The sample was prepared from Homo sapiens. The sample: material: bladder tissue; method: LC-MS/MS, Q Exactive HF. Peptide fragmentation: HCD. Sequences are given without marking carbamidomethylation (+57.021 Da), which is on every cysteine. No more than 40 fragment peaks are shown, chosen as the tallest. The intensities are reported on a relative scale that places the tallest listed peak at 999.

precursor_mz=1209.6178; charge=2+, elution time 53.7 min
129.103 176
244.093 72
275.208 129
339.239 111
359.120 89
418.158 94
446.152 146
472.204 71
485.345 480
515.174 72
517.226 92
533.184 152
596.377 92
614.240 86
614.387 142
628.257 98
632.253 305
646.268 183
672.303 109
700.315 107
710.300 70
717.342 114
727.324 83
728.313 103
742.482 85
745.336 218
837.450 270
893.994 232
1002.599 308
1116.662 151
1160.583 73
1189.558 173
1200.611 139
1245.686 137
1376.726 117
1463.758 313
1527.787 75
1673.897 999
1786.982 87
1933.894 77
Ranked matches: {"VSSNEDLPISMENPYKEPLKK": "almost certain"}
Monoisotopic mass: 2417.2148 Da
Error: +2.6 ppm
Matched intensity: 83%
Cleavages seen: 11 of 20
Measured neutral mass: 2417.221 Da
Order not shown by the fragments: V1-E5, P8-I9, E12-N13, P14-Y15, P18-L19
Marked peaks:
129.103 176 y1-H2O
244.093 72 internal NE
275.208 129 y2
339.239 111 internal PLK
359.120 89 internal NED
418.158 94 internal SSNE
446.152 146 internal SNED
472.204 71 internal NEDL
485.345 480 y4
515.174 72 none
517.226 92 b5
533.184 152 none
596.377 92 y5-H2O
614.240 86 b6-H2O
614.387 142 y5
628.257 98 none
632.253 305 b6
646.268 183 none
672.303 109 internal PISMEN
700.315 107 none
710.300 70 none
717.342 114 a7
727.324 83 b7-H2O
728.313 103 b7-NH3
742.482 85 y6
745.336 218 b7
837.450 270 y14++
893.994 232 y15++
1002.599 308 y8
1116.662 151 none
1160.583 73 none
1189.558 173 none
1200.611 139 precursor-H2O++
1245.686 137 y10
1376.726 117 y11
1463.758 313 y12
1527.787 75 none
1673.897 999 y14
1786.982 87 y15
1933.894 77 b17